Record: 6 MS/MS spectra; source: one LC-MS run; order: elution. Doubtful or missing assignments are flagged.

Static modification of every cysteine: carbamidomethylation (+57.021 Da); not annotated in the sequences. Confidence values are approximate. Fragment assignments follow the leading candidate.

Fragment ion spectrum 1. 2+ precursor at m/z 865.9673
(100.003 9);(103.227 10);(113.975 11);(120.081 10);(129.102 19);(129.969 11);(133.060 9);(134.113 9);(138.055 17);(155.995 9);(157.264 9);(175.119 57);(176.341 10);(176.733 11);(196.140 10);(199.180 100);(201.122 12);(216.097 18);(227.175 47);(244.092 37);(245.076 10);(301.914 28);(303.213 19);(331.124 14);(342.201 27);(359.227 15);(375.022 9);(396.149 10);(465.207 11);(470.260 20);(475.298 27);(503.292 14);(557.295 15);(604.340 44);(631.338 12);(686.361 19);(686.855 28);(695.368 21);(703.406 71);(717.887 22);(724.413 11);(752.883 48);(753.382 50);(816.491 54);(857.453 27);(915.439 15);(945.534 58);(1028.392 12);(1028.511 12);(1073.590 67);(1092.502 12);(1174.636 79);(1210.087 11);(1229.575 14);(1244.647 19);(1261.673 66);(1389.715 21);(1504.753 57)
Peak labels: 175.119 y1, 199.180 a2, 216.097 int(QS), 227.175 b2, 244.092 int(DQ), 303.213 y2, 331.124 int(DQS), 342.201 b3, 470.260 b4, 475.298 y4, 557.295 b5, 604.340 y5, 631.338 y11(2+), 686.361 y12-H2O(2+), 686.855 y12-NH3(2+), 695.368 y12(2+), 703.406 y6, 752.883 y13(2+), 753.382 y13(2+) iso1, 816.491 y7, 857.453 precursor-NH3(2+), 915.439 b8, 945.534 y8, 1073.590 y9, 1174.636 y10, 1244.647 y11-NH3, 1261.673 y11, 1389.715 y12, 1504.753 y13
Matches:
* LIDQSTQEIVETAKR (prob. 99%)

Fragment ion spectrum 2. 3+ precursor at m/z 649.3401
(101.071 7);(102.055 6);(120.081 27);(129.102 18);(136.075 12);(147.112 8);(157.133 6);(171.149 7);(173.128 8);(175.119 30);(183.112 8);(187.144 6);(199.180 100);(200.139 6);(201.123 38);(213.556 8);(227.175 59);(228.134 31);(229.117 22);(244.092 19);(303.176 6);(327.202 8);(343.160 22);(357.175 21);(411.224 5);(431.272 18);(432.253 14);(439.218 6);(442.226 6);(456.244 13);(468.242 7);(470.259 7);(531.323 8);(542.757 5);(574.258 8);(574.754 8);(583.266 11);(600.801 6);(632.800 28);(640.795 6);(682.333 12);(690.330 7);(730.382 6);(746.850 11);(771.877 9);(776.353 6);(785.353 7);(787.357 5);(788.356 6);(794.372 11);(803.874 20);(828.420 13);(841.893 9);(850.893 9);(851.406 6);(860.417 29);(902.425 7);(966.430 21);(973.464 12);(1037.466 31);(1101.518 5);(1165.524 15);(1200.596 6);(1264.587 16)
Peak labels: 101.071 Imm-Q, 102.055 Imm-E, 175.119 y1, 199.180 a2, 200.139 int(LN-CO), 201.123 int(EV-CO), 227.175 b2, 228.134 int(LN), 229.117 int(EV), 244.092 int(NE), 303.176 y2, 327.202 int(VVQ), 343.160 int(NEV), 357.175 int(LNE), 431.272 y3, 442.226 int(NEVV), 456.244 int(LNEV), 470.259 int(LLNE), 574.258 y10-H2O(2+), 574.754 y10-NH3(2+), 583.266 y10(2+), 600.801 y11-CH4SO(2+), 632.800 y11(2+), 682.333 y12(2+), 730.382 y6-CH4SO, 746.850 y13(2+), 771.877 y14-CH4SO(2+), 794.372 y6, 803.874 y14(2+), 828.420 y15-CH4SO(2+), 851.406 y15-H2O(2+), 860.417 y15(2+), 902.425 y8-CH4SO, 966.430 y8, 973.464 y9-CH4SO, 1037.466 y9, 1101.518 y10-CH4SO, 1165.524 y10, 1200.596 y11-CH4SO, 1264.587 y11
Matches:
* ILLNEVVQAGDM[Oxidation]TDKQR (prob. 99%)

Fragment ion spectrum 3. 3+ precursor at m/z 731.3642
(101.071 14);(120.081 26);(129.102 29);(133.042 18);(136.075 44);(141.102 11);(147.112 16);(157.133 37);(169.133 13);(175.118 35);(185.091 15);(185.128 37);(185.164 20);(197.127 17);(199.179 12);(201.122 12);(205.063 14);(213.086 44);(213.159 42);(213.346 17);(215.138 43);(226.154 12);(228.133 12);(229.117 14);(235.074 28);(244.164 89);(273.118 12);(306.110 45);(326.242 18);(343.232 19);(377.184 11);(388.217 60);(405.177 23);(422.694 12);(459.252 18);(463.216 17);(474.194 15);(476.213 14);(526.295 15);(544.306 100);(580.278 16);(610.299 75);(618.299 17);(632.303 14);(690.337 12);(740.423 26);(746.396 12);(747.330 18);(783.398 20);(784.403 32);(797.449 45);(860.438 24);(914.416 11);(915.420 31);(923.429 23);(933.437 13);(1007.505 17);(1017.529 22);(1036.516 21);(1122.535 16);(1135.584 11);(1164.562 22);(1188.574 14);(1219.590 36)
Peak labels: 101.071 Imm-Q, 129.102 y1-H2O, 136.075 Imm-Y, 147.112 y1, 228.133 int(VAG), 235.074 b2, 306.110 b3, 377.184 a4, 405.177 b4, 476.213 b5, 526.295 y5-H2O, 544.306 y5, 632.303 b7, 740.423 y7, 747.330 b8, 797.449 y8, 915.420 b10, 1017.529 y10, 1164.562 y11
Matches:
* SM[Oxidation]AVAGVDPAIM[Oxidation]GYGPVPATQK (prob. 99%)

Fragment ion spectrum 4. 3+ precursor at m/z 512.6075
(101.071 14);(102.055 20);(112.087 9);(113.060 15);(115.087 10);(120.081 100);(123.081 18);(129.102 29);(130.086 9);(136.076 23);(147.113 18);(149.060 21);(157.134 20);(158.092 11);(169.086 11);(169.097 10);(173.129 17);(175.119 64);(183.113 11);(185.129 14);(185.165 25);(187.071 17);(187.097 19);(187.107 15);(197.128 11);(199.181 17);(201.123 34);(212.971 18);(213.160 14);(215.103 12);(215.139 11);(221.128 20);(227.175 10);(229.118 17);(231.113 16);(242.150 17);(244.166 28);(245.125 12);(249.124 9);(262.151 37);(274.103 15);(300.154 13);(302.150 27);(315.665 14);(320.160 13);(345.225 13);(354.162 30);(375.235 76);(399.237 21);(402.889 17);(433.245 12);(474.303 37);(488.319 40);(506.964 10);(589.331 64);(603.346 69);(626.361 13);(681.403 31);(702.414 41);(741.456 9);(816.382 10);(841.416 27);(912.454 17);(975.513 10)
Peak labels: 101.071 Imm-Q, 102.055 Imm-E, 112.087 Imm-R-NH3, 120.081 Imm-F, 158.092 y1-NH3, 175.119 y1, 221.128 a2, 231.113 b2-H2O, 245.125 y2-NH3, 249.124 b2, 262.151 y2, 274.103 int(SGE), 302.150 b3-H2O, 320.160 b3, 375.235 y3, 433.245 b4, 488.319 y4, 603.346 y5, 702.414 y6, 816.382 b8-H2O, 975.513 y9
Matches:
* FTALQSGEVDILSR (prob. 80%)
* FTALQSGEVDLLSR (prob. 15%)
Leucine and isoleucine cannot be told apart here.

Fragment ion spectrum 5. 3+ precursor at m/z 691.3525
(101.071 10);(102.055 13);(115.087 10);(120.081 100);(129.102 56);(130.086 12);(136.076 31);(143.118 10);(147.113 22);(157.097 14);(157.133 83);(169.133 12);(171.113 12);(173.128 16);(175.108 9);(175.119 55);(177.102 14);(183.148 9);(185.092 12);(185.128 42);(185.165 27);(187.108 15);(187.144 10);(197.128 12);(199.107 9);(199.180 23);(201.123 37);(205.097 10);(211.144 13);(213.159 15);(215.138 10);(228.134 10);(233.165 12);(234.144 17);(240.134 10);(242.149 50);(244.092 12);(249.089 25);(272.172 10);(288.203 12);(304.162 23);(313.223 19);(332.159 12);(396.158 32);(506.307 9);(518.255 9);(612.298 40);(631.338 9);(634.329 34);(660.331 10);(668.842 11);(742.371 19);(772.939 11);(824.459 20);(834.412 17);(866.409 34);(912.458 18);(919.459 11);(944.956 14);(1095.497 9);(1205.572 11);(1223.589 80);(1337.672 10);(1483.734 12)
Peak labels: 102.055 Imm-E, 120.081 Imm-F, 129.102 y1-H2O, 130.086 y1-NH3, 136.076 Imm-Y, 143.118 int(LG-CO), 147.113 y1, 157.097 int(GV), 157.133 a2, 171.113 int(LG), 173.128 int(VT-CO), 183.148 int(LP-CO), 185.128 b2, 201.123 int(VT), 211.144 int(LP), 234.144 y2, 242.149 b3, 249.089 int(TM[Oxidation]), 396.158 int(TM[Oxidation]F), 612.298 y10(2+), 660.331 y11-NH3(2+), 668.842 y11(2+), 742.371 y12(2+), 834.412 y14-CH4SO(2+), 866.409 y14(2+), 1205.572 y10-H2O, 1223.589 y10, 1483.734 y12
Matches:
* ALGVTM[Oxidation]FLPEEDRYSLSK (prob. 90%)

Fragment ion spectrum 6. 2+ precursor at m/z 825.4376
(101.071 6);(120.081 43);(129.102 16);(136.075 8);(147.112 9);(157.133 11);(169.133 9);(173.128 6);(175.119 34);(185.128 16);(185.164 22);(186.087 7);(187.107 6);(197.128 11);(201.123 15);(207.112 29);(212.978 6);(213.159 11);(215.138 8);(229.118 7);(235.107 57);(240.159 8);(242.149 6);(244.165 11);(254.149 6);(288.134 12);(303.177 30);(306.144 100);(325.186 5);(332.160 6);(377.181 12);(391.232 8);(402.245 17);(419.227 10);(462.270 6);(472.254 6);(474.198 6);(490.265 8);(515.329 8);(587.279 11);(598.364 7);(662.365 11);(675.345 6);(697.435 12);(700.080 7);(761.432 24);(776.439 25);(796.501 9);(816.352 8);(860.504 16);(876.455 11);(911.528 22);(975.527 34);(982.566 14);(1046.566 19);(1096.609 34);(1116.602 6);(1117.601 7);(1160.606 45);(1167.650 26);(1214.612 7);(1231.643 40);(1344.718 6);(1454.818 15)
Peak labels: 120.081 Imm-F, 157.133 int(AL-CO), 175.119 y1, 185.128 int(AL), 185.164 int(LV-CO), 186.087 int(AN), 207.112 a2, 213.159 int(LV), 235.107 b2, 288.134 b3-H2O, 303.177 y3, 306.144 b3, 391.232 a4, 402.245 y4, 419.227 b4, 462.270 a5, 472.254 b5-H2O, 490.265 b5, 515.329 y5, 587.279 b6-NH3, 598.364 y6-CH4SO, 662.365 y6, 675.345 b7, 697.435 y7-CH4SO, 761.432 y7, 796.501 y8-CH4SO, 860.504 y8, 911.528 y9-CH4SO, 975.527 y9, 982.566 y10-CH4SO, 1046.566 y10, 1096.609 y11-CH4SO, 1160.606 y11, 1167.650 y12-CH4SO, 1214.612 y12-NH3, 1231.643 y12, 1344.718 y13
Matches:
* SFALANADVVM[Oxidation]LVGAR (prob. 99%)

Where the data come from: Proteins were digested with trypsin. Acquisition instrument: Q Exactive HF.